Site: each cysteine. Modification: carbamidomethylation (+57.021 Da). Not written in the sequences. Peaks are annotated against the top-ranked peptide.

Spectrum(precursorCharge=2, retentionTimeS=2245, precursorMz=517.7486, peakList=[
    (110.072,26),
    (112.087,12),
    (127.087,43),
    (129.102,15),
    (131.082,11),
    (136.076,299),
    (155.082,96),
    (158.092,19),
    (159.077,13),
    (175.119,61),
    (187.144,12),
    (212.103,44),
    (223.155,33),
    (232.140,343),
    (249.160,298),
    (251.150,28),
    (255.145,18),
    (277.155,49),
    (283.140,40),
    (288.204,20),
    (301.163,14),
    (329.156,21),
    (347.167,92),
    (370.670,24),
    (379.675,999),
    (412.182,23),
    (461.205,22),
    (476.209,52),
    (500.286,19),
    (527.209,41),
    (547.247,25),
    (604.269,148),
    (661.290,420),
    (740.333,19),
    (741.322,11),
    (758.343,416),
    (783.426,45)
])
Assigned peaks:
175.119 → y1 +R
232.140 → y2 +G
347.167 → y3 +N[Deamidated]
476.209 → y4 +E
547.247 → y5 +A
604.269 → y6 +G
661.290 → y7 +G
758.343 → y8 +P
379.675 → y8(2+)
461.205 → y9(2+) +Y
277.155 → b2 +LY
158.092 → y1-NH3
329.156 → y3-H2O
740.333 → y8-H2O
741.322 → y8-NH3
370.670 → y8-H2O(2+)
249.160 → a2
127.087 → int(PG-CO)
155.082 → int(PG)
212.103 → int(PGG)
283.140 → int(PGGA)
412.182 → int(PGGAE)
527.209 → int(PGGAEN[Deamidated])
112.087 → Imm-R-NH3
136.076 → Imm-Y
Assignment: LYPGGAEN[Deamidated]GR 99%
Calculated mass: 1033.4829 Da
Precursor mass error: -0.2 ppm
Intensity explained: 93%
Source protein: GDH/6PGL endoplasmic bifunctional protein (H6PD, O95479)
Observed mass: 1033.483 Da
Order taken from the database: none

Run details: Sample: Homo sapiens. The protease used was trypsin. Fragmentation type: HCD.